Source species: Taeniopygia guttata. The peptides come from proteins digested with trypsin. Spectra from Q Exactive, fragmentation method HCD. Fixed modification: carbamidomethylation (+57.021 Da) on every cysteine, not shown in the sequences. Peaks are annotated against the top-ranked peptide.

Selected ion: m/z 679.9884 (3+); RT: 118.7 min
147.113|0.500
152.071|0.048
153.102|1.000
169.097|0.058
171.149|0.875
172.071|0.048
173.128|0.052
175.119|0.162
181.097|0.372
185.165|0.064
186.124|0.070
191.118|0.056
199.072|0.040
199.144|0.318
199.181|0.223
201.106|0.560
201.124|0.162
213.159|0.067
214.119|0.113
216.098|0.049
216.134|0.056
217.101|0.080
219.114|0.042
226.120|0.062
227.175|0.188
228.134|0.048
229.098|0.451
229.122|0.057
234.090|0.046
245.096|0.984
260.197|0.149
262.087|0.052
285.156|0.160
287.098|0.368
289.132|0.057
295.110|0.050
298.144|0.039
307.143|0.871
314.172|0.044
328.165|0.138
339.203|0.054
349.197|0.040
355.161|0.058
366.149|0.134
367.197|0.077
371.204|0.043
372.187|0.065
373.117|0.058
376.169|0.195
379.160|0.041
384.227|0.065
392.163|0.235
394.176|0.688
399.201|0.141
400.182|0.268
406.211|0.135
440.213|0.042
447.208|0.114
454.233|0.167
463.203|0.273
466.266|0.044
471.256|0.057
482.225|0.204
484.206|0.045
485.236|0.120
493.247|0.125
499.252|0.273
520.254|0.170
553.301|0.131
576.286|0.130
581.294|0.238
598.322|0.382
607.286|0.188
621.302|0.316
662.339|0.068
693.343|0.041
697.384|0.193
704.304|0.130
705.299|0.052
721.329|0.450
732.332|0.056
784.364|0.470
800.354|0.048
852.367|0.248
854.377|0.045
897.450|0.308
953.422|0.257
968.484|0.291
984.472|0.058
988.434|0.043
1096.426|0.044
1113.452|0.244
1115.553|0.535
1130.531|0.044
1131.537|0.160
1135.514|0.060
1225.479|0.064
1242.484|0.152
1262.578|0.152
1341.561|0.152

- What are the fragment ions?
  147.11: y1
307.14: y2
394.18: y3
493.25: y4
607.29: y5
721.33: y6
852.37: y7
953.42: y8
1113.45: y9
1242.48: y10
1341.56: y11
199.14: b2
314.17: b3
485.24: b5
598.32: b6
697.38: b7
289.13: y2-H2O
376.17: y3-H2O
704.30: y6-NH3
1096.43: y9-NH3
1225.48: y10-NH3
854.38: y15-NH3++
581.29: b6-NH3
171.15: a2
285.16: int(GNL)
287.10: int(DGN)
384.23: int(GNLV)
400.18: int(DGNL)

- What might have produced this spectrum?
  VVDGNLVVECTMNNVSCK
Posterior probability: 99%

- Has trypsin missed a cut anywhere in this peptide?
  None.

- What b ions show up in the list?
  b2, b3, b5, b6 and b7.

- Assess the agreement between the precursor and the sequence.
  The error is +5.1 ppm relative to the theoretical m/z of 679.9849.